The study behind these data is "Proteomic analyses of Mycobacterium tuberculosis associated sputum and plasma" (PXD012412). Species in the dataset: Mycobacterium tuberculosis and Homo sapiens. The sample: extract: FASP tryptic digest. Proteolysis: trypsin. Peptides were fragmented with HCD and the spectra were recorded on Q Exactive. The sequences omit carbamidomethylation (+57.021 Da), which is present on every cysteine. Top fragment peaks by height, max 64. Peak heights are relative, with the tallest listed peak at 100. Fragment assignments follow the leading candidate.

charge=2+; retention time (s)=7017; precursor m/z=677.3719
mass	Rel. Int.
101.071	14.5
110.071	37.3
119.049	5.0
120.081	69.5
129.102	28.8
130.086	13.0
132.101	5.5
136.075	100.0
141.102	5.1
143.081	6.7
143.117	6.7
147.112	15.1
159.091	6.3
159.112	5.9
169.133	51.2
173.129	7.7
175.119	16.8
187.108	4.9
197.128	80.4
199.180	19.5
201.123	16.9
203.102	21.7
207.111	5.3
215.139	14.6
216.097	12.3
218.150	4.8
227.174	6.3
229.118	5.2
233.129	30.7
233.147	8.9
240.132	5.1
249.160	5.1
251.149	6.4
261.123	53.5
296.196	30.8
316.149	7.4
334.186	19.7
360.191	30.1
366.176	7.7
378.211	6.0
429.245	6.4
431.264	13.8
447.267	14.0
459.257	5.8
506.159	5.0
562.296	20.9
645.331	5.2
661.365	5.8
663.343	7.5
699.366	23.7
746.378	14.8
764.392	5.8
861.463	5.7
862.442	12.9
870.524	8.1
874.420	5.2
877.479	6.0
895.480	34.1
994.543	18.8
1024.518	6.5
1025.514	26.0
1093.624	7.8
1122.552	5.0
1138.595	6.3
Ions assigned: H immonium = 110.071, y1 = 132.101, Y immonium = 136.075, y2-H2O = 215.139, a2 = 233.129, y2 = 233.147, b2 = 261.123, int PVV = 296.196, int PVH = 334.186, b3 = 360.191, int HLD = 366.176, a4 = 431.264, int PVHL = 447.267, b4 = 459.257, int PVHLD = 562.296, int PVHLDT = 663.343, y6 = 699.366, y8-H2O = 877.479, y8 = 895.480, y9 = 994.543, y10 = 1093.624
Candidate peptides: {"YPVVPVHLDTTI": "high"}
Elemental formula: C64H100N14O18 | Theoretical neutral mass: 1352.7340 Da | Matched intensity: 46% | Cleavages seen: 6 of 11 | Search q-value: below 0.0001 | From protein: Eosinophil cationic protein (RNASE3, P12724) | Order not shown by the fragments: Y1-P2, P5-V6, H7-T10